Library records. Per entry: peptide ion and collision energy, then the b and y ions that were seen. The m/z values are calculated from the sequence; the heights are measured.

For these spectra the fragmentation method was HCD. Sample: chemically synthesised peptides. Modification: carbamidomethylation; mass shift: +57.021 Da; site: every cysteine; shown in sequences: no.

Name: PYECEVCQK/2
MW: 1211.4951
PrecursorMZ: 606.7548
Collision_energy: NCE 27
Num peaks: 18
147.113 9 y1
261.123 47 b2
275.171 7 y2
390.166 25 b3
412.175 2 y6++
435.202 28 y3
476.697 1 y7++
534.270 17 y4
550.197 7 b4
558.228 11 y8++
663.313 14 y5
679.239 13 b5
778.308 15 b6
823.344 46 y6
938.338 5 b7
952.386 100 y7
1066.397 4 b8
1115.450 53 y8

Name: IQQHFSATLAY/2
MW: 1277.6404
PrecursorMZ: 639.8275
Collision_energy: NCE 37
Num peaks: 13
182.081 100 y1
242.150 12 b2
253.118 34 y2
370.208 10 b3
371.188 3 b6++
406.706 2 b7++
457.230 3 b8++
507.267 24 b4
654.336 34 b5
741.368 15 b6
812.405 22 b7
913.453 24 b8
1026.537 3 b9

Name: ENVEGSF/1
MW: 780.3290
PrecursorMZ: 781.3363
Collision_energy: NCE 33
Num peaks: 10
166.086 16 y1
244.093 100 b2
253.118 18 y2
310.140 7 y3
343.161 40 b3
439.182 6 y4
472.204 6 b4
529.225 3 b5
538.251 3 y5
616.257 3 b6

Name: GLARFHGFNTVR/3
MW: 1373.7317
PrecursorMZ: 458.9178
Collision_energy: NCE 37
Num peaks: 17
171.113 23 b2
175.119 60 y1
274.187 19 y2
341.693 45 b6++
370.204 32 b7++
375.235 23 y3
398.251 36 b4
415.717 23 y7++
489.278 67 y4
545.319 10 b5
602.820 66 y10++
636.346 35 y5
682.378 20 b6
693.368 100 y6
739.400 12 b7
830.427 15 y7
977.495 11 y8

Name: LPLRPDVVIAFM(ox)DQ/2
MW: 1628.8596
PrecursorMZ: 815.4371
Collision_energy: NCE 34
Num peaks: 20
147.076 39 y1
211.144 4 b2
262.103 42 y2
396.242 3 b7++
409.139 35 y3
445.777 21 b8++
480.329 15 b4
502.319 20 b9++
537.837 14 b10++
556.207 14 y4
627.244 7 y5
692.409 42 b6
740.328 3 y6
791.477 34 b7
890.546 91 b8
1003.630 85 b9
1074.667 100 b10
1221.735 48 b11
1368.771 16 b12
1483.798 7 b13

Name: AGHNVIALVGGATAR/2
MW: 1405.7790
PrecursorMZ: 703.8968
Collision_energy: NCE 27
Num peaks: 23
175.119 5 y1
246.156 1 y2
266.125 35 b3
347.204 2 y3
380.168 38 b4
418.241 1 y4
475.262 7 y5
479.236 78 b5
532.284 48 y6
592.320 41 b6
631.352 38 y7
639.867 54 y13++
663.357 26 b7
668.378 4 y14++
744.436 37 y8
776.441 21 b8
815.473 85 y9
875.510 18 b9
928.557 100 y10
932.531 4 b10
1027.626 31 y11
1060.590 2 b12
1141.669 40 y12

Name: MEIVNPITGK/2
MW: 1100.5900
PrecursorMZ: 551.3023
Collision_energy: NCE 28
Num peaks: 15
147.113 1 y1
204.134 5 y2
261.090 100 b2
305.182 14 y3
364.719 1 y7++
374.174 29 b3
418.266 1 y4
421.261 4 y8++
473.243 5 b4
515.319 34 y5
587.286 3 b5
629.362 48 y6
728.430 64 y7
841.514 88 y8
970.557 29 y9

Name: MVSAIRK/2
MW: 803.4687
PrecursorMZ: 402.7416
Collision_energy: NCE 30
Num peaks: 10
147.113 10 y1
231.116 8 b2
287.687 5 y5++
303.214 3 y2
318.148 2 b3
337.221 6 y6++
416.298 5 y3
487.335 9 y4
574.367 100 y5
673.436 23 y6

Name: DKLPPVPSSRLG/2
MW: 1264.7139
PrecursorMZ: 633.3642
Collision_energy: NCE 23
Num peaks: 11
244.129 12 b2
357.213 23 b3
454.266 3 b4
455.261 100 y9++
511.803 6 y10++
575.851 5 y11++
616.341 8 y6
650.387 4 b6
812.462 7 y8
909.515 42 y9
1022.599 4 y10

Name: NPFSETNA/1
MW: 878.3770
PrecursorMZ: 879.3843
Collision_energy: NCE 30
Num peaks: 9
204.098 11 y2
212.103 46 b2
305.146 15 y3
359.171 100 b3
446.203 42 b4
521.220 11 y5
575.246 23 b5
676.294 24 b6
765.341 26 y7